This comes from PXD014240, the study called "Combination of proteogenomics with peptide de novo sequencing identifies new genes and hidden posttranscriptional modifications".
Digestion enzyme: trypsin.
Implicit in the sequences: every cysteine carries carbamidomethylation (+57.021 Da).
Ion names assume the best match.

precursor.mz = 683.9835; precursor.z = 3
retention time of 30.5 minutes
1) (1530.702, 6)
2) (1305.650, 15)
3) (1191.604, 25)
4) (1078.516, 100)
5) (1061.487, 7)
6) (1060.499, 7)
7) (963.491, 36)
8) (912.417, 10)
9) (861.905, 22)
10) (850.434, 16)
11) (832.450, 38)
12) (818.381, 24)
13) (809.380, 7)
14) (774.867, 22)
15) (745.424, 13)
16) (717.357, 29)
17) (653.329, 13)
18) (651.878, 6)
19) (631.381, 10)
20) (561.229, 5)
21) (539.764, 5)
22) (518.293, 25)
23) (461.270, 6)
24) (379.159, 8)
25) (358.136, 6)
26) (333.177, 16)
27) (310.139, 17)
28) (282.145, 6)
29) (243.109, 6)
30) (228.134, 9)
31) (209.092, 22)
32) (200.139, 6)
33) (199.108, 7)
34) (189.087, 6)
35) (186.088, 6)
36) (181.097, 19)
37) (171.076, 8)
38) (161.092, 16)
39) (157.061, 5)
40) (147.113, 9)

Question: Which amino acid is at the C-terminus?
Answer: Residue: lysine (K).

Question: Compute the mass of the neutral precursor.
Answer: Taking the proton mass 1.00728 off the m/z and then multiplying by 3 gives 2048.929 Da.

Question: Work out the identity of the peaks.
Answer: 147.113 [y1]; 333.177 [y3]; 461.270 [y4]; 518.293 [y5]; 631.381 [y6]; 745.424 [y7]; 832.450 [y8]; 963.491 [y9]; 1078.516 [y10]; 539.764 [y10^2]; 1191.604 [y11]; 1305.650 [y12]; 653.329 [y12^2]; 717.357 [y14^2]; 774.867 [y15^2]; 818.381 [y16^2]; 861.905 [y17^2]; 912.417 [y18^2]; 1060.499 [y10-H2O]; 1061.487 [y10-NH3]; 1530.702 [y15-H2O]; 809.380 [y16-H2O^2]; 209.092 [b2-H2O]; 310.139 [b3-H2O]; 199.108 [a2]; 161.092 [internal TS-CO]; 171.076 [internal TS-H2O]; 186.088 [internal AN]; 189.087 [internal TS]; 200.139 [internal NI-CO]; 228.134 [internal NI]; 243.109 [internal GAN]; 358.136 [internal DGAN]

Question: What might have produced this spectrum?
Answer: EPTSSDGANIDMSNIGKGEK, 0.99

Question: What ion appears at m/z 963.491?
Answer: m/z 963.491 is y9: the last 9 residues (MSNIGKGEK), charge 1+.